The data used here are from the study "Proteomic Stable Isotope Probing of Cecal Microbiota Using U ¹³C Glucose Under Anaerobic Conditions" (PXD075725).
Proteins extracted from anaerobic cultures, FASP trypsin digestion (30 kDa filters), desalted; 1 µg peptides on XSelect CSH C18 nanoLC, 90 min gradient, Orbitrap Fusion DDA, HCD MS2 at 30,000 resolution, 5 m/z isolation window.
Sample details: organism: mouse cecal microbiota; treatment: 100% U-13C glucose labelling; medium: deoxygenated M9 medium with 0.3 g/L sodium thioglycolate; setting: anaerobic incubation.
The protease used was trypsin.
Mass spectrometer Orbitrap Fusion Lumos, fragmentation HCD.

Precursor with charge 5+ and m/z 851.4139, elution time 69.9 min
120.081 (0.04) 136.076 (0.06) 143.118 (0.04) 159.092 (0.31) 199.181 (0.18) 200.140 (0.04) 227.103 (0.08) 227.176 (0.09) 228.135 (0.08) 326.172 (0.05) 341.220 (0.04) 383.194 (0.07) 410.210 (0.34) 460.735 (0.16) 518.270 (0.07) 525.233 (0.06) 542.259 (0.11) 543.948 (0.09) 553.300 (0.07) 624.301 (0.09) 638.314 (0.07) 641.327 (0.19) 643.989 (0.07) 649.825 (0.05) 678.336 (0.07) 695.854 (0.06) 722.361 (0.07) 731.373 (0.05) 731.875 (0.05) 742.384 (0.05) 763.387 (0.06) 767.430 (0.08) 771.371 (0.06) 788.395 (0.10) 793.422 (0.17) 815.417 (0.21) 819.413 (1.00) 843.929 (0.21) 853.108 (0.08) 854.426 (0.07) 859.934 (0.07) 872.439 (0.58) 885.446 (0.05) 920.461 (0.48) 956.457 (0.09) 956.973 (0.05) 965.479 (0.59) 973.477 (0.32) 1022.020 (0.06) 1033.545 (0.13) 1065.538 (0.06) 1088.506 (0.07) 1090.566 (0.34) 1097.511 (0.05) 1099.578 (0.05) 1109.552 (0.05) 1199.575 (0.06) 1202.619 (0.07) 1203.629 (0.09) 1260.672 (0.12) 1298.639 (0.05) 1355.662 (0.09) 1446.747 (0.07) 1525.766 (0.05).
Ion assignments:
120.081: imm(F)
136.076: imm(Y)
159.092: imm(W)
199.181: a2
227.176: b2
543.948: y15+++
643.989: y18+++
695.854: y12++
722.361: y13-H2O++
731.373: y13++
731.875: y13++ M+1
742.384: y6
815.417: y15++
843.929: y16++
859.934: b15++
872.439: y17++
956.973: y18-NH3++
965.479: y18++
1022.020: y19++
1065.538: y20++
1097.511: b20-NH3++
1202.619: y10
1203.629: y10 M+1
1446.747: b12
Possible peptides: {"LITQLFGEHMYISNATGC(cam)SSIWGGPAATSPYTVHKDSQK": "good"}
Chemical formula: C188H286N50O59S2; Theoretical neutral mass: 4252.0358 Da; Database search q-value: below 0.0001; Residues the ladder does not order: T3-I12, S13-A15, T16-S19, P25-A26, T28-S29, P30-V33, H34-K39